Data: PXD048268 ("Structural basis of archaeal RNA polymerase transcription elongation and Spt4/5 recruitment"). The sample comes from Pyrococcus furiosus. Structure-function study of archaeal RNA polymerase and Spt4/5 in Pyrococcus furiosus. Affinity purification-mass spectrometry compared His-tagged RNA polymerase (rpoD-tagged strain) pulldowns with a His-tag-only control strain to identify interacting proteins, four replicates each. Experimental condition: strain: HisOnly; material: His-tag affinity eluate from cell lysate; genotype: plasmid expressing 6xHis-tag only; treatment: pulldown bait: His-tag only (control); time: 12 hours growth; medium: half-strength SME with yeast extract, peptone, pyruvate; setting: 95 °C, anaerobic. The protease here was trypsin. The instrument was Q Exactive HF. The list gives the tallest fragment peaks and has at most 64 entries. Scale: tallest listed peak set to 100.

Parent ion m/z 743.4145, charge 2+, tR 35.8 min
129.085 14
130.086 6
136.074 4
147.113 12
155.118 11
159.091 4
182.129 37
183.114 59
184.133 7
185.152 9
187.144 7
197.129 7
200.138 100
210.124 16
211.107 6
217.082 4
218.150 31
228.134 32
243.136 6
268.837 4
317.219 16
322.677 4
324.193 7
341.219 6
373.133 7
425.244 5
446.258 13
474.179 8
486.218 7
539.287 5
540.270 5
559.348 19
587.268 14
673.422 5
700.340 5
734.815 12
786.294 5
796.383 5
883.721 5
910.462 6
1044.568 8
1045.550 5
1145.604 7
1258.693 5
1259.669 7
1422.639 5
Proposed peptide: QVLTDEQIIEVAK - very strong, 99%
Chemical formula: C65H112N16O23 | Monoisotopic mass: 1484.8086 Da | Error: +3.9 ppm | Share of listed intensity explained: 58% | Backbone bonds with an ion: 8 of 12 | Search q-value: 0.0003 | Protein match: Phosphoenolpyruvate synthase (ppsA, P42850) | Organism: Pyrococcus furiosus | Measured neutral mass: 1484.814 Da | Order not fixed by the main ion series: Q1-V2, D5-I8
Assignments: y1 (147.11) | y2 (218.15) | y3 (317.22) | y4 (446.26) | y5 (559.35) | y9 (1044.57) | y10 (1145.60) | y11 (1258.69) | b2 (228.13) | b3 (341.22) | y1-NH3 (130.09) | b2-H2O (210.12) | b2-NH3 (211.11) | b3-NH3 (324.19) | b4-NH3 (425.24) | b5-H2O (539.29) | b5-NH3 (540.27) | b7-H2O (796.38) | b8-NH3 (910.46) | a2 (200.14) | int TD (217.08) | int IE (243.14) | int DEQ (373.13) | int DEQI (486.22)